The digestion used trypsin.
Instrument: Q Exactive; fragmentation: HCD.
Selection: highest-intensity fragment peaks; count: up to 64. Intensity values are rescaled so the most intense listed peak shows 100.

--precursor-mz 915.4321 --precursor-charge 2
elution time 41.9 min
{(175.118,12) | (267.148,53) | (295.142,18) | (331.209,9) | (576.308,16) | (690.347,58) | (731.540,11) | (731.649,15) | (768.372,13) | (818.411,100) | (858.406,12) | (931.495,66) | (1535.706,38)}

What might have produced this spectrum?
FFSDC(cam)K(gg)IQNGTSGVR
Confidence in the match: 0.99

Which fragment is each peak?
- 175.118: y1
- 267.148: a2
- 295.142: b2
- 331.209: y3
- 576.308: y6
- 690.347: y7
- 768.372: y13 2+
- 818.411: y8
- 931.495: y9
- 1535.706: y13

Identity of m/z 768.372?
The peak at m/z 768.372 is the ion y13 2+, which here means the last 13 residues (SDCKIQNGTSGVR), charge 2+.

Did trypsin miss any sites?
Missed cleavages: none.

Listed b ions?
b2.

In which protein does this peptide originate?
Heterogeneous nuclear ribonucleoprotein H2 (Hnrnph2, P70333), residues 30 to 44.